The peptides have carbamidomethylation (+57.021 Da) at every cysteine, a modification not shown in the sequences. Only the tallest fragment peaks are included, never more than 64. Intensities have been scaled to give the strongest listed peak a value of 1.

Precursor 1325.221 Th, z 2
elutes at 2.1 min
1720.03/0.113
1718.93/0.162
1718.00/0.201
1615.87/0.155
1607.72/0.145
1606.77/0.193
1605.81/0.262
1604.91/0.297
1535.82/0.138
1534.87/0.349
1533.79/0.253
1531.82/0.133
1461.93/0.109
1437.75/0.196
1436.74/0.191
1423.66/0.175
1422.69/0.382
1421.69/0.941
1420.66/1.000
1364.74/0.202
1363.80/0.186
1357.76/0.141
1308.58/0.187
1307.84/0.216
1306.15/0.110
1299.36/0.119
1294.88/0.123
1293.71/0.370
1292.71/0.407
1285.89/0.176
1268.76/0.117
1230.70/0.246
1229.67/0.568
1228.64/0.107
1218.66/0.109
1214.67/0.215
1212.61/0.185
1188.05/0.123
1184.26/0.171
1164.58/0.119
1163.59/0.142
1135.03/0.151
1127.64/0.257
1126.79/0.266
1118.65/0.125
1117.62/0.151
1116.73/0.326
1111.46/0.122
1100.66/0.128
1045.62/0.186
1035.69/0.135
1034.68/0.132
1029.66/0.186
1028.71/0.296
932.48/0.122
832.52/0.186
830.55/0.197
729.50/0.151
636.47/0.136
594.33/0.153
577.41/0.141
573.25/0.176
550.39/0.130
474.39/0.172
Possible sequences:
- (+42.01)-LGANPVPLQLAIGAEEGFTGVVDLVK (prob. 85%)
- something unlisted (prob. 15%)
Modified residues: acetylation on the N-terminus
Theoretical neutral mass: 2648.4425 Da
Bond coverage: 14 of 25
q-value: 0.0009
Observed mass: 2648.427 Da
Order not fixed by the main ion series: L1-N4, P5-V6, P7-Q9, G17-F18, G20-V21, D23-K26
Peak assignments: 474.39 y4, 573.25 y5, 577.41 b6-NH3, 594.33 b6, 729.50 y7, 830.55 y8, 932.48 b9, 1028.71 b10-NH3 or y20++, 1034.68 y10, 1045.62 b10, 1116.73 b11, 1117.62 b11 isotope, 1126.79 y22++, 1163.59 y11, 1164.58 y11 isotope, 1229.67 b12, 1230.70 b12 isotope, 1268.76 b13-H2O, 1292.71 y12, 1293.71 y12 isotope, 1357.76 b14, 1363.80 y13, 1420.66 y14, 1421.69 y14 isotope, 1533.79 y15, 1604.91 y16, 1605.81 y16 isotope, 1615.87 b16, 1718.00 y17, 1718.93 y17 isotope

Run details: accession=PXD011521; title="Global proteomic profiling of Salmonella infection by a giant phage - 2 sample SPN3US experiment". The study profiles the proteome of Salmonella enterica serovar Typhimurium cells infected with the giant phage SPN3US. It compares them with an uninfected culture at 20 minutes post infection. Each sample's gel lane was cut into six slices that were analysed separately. Enzyme used for proteolysis: trypsin. The measurements were made on LTQ Orbitrap Velos. Fragment tolerance: 0.5 m/z.